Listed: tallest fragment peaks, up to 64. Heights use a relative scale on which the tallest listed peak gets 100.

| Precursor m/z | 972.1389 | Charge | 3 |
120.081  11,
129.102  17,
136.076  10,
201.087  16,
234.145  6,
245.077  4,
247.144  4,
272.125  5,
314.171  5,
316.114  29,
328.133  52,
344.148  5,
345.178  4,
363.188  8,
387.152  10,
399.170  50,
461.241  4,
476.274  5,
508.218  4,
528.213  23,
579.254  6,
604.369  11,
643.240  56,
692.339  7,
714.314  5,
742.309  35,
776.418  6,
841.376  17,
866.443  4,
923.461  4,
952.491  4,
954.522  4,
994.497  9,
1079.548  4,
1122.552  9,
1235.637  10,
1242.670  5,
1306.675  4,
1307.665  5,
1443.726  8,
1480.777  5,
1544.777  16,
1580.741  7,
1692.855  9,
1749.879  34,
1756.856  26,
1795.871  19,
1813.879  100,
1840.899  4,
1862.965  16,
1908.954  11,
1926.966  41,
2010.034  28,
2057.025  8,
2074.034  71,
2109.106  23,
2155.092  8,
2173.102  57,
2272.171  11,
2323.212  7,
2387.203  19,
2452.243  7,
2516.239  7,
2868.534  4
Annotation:
ion	m/z
y17	1813.879
y19	2074.034
y20	2173.102
b6	643.240
b3	328.133
b4	399.170
y18	1926.966
b7	742.309
y17-CH4SO	1749.879
int AED	316.114
y19-CH4SO	2010.034
y16	1756.856
y20-CH4SO	2109.106
b5	528.213
y22	2387.203
y17-H2O	1795.871
y1-H2O	129.102
b8	841.376
y14	1544.777
y18-CH4SO	1862.965
int AE	201.087
y21	2272.171
imm F	120.081
y18-H2O	1908.954
y5	604.369
int AAED	387.152
y11	1235.637
y10	1122.552
y16-CH4SO	1692.855
y9	994.497
y13	1443.726
y3	363.188
y20-H2O	2155.092
y23	2516.239
y22-CH4SO	2323.212
y23-CH4SO	2452.243
y7	776.418
y2	234.145
int DVV	314.171
int AAE	272.125
y4	476.274
y12-CH4SO	1242.670
y14-CH4SO	1480.777
a7	714.314
int EDV	344.148
int ED	245.077
y12	1306.675
y8	923.461
y3-H2O	345.178
int DVVF	461.241
int VF	247.144
Rank 1: C(+39.99)LAAEDVVFIGPDTHAIQAM(+15.99)GDKIESK (favoured)
Precursor neutral mass: 2913.395 Da

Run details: The sample was obtained from Homo sapiens. Experimental condition: strain: HEK293T; material: cell lysate pulldown; extract: neutravidin affinity pulldown. The digestion used trypsin. Instrument | Orbitrap Exploris 480. Fragments with a clear isotope pattern were recalculated as singly charged ions.